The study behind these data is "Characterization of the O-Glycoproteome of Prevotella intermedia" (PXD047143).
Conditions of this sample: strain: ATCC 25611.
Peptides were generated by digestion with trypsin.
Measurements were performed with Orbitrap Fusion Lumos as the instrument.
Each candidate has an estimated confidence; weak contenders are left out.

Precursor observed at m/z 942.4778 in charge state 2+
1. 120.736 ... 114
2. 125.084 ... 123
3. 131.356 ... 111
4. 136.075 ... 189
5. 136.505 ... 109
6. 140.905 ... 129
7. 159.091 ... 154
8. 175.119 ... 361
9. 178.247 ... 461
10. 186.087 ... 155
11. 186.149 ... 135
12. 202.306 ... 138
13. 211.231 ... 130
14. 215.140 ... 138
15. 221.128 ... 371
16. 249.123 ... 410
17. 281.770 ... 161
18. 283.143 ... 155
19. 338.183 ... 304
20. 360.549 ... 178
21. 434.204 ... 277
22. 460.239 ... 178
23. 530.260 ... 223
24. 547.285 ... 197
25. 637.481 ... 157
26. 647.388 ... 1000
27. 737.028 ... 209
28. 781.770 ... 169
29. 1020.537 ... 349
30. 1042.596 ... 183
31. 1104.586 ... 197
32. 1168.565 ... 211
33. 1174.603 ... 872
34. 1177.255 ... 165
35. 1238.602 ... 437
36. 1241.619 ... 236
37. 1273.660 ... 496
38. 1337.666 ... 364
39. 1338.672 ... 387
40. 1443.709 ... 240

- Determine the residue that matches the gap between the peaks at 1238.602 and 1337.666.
  Delta = 99.064; match: valine (V) (residue mass 99.068).

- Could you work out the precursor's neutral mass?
  Take the m/z, subtract 1.00728, multiply what remains by 2, and you get 1882.941 Da.

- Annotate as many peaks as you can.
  {"175.119": "y1+ +R", "338.183": "y2+ +Y", "647.388": "y5+ +PIV", "1020.537": "y8+ +NC(+57.02)V", "1238.602": "y10+ +AM(+15.99)", "1337.666": "y11+ +V", "249.123": "b2+ +TF", "434.204": "b4+ +AN", "547.285": "b5+ +I", "1174.603": "y10-CH4SO+", "530.260": "b5-NH3+", "221.128": "a2+", "186.087": "internal AN", "136.075": "Imm-Y", "1338.672": "y11+ isotope"}

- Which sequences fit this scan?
  1. TFANIVAM(+15.99)NC(+57.02)VPIVYR | 0.99

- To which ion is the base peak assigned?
  m/z 647.388 is identified as y5+, representing the last 5 residues (PIVYR), charge 1+.

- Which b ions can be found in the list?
  b2, b4 and b5.

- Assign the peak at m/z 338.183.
  The peak at m/z 338.183 belongs to y2+, i.e. the last 2 residues (YR), charge 1+.

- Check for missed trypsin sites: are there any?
  Zero missed sites.